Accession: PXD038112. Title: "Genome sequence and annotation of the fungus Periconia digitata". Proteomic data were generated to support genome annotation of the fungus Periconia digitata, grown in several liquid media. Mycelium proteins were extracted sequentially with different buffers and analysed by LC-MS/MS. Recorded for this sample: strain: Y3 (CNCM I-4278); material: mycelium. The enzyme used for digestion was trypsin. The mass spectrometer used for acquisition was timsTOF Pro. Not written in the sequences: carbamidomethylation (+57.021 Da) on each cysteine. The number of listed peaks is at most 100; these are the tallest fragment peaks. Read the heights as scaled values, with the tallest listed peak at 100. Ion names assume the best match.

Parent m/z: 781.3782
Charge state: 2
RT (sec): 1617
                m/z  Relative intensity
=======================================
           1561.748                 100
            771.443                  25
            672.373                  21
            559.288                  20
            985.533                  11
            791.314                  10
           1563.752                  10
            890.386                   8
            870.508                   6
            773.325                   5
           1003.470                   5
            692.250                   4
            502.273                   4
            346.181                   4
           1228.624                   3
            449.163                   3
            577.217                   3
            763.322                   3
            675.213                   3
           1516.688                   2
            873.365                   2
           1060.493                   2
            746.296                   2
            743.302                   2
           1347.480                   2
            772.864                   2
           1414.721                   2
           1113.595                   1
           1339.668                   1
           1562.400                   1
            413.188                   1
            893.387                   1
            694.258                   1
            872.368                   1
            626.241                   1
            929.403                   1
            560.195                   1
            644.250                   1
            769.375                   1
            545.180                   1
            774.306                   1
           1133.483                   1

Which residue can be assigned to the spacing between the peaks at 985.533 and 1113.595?
The gap is 128.062, which matches glutamine (Q), residue mass 128.059.

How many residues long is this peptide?
A total of 15 residues.

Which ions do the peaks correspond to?
346.181	y3
502.273	y5
559.288	y6
672.373	y7
771.443	y8
870.508	y9
985.533	y10
1113.595	y11
1228.624	y12
449.163	b4
577.217	b5
692.250	b6
791.314	b7
890.386	b8
1003.470	b9
1060.493	b10
1339.668	y13-H2O
560.195	b5-NH3
675.213	b6-NH3
872.368	b8-H2O
873.365	b8-NH3
763.322	a7
772.864	precursor-NH3 2+
1561.748	precursor

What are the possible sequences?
{"FGEDQDVVIGGVGNR": 0.99}